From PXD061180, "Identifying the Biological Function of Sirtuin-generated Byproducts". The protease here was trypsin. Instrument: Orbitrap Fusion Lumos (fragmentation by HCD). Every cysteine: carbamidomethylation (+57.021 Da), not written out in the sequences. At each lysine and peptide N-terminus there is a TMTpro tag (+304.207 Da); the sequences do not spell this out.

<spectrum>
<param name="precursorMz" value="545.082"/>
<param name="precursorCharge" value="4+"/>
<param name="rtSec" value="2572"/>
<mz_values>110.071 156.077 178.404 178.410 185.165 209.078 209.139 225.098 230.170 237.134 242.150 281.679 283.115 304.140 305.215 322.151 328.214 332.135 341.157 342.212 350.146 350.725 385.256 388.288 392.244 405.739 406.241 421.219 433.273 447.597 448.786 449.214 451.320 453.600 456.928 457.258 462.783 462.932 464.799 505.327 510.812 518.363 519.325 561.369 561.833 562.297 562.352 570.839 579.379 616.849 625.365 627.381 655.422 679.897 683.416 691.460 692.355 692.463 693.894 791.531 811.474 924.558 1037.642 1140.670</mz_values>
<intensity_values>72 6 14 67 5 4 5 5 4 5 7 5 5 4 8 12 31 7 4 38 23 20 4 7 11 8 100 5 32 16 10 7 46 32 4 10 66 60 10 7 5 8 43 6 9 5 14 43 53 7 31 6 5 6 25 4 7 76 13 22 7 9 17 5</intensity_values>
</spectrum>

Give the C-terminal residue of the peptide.
Lysine (K)

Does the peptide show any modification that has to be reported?
Yes, as follows: deamidation on N8.

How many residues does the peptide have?
The peptide is 13 residues long.

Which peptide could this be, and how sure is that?
QLHQLLPN(+0.98)HVLQK
Chance of being right: 95%

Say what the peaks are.
H immonium 110.071, HV-CO internal 209.139, HV internal 237.134, QL internal 242.150, y2-NH3++ 281.679, tag ion 305.215, b3++ 342.212, PN(+0.98)H internal 350.146, b4++ 406.241, b1 433.273, PN(+0.98)HV internal 449.214, y1 451.320, b5++ 462.783, b9+++ 462.932, y5++ 464.799, b6-NH3++ 510.812, a2 518.363, b6++ 519.325, y2-H2O 561.369, PN(+0.98)HVL internal 562.297, y2-NH3 562.352, y7++ 570.839, y2 579.379, b8-NH3++ 616.849, b8++ 625.365, y8++ 627.381, a3 655.422, b3 683.416, y3 692.463, b9++ 693.894, y4 791.531, b4 811.474, b5 924.558, b6 1037.642, y7 1140.670

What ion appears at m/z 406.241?
At m/z 406.241 the ion is b4++, which denotes the first 4 residues (QLHQ), charge 2+.